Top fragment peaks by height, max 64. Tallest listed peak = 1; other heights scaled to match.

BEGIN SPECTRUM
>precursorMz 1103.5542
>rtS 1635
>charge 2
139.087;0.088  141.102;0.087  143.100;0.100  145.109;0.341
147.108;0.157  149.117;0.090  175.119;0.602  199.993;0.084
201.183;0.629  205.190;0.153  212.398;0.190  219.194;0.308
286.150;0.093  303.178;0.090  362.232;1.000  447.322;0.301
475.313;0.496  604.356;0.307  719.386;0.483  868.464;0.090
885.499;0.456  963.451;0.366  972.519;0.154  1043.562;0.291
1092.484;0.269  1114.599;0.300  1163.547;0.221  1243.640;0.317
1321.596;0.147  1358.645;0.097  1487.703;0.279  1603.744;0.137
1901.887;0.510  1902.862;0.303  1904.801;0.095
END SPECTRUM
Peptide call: (itraq8)-GIEDEDEAASPMLQIQR (99%)
Mods: an iTRAQ 8-plex tag on the N-terminus; Intensity explained: 66%; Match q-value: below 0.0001; From protein: Cytoplasmic dynein 1 heavy chain 1 (A0A3Q1GM75); Protein positions: 2391-2407; Taxon: Acanthochromis polyacanthus; Observed mass: 2205.094 Da
Labelled peaks: y1 (175.12), y2-NH3 (286.15), y2 (303.18), b1 (362.23), a2 (447.32), b2 (475.31), b3 (604.36), b4 (719.39), y7-NH3 (868.46), y7 (885.50), b6 (963.45), y8 (972.52), y9 (1043.56), b7 (1092.48), y10 (1114.60), b8 (1163.55), y11 (1243.64), b10 (1321.60), y12 (1358.65), y13 (1487.70)

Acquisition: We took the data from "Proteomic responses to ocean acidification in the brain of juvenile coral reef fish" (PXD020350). Sample organism: Acanthochromis polyacanthus. Sample details: material: whole brain; time: juvenile, 5 weeks old; extract: protein, tryptic peptides, SCX fractionated; mixed channels: control and elevated CO2 (short-term, long-term, inter-generational) for sensitive and tolerant parental phenotypes. Protein digestion was performed with trypsin. Acquired on Q Exactive HF.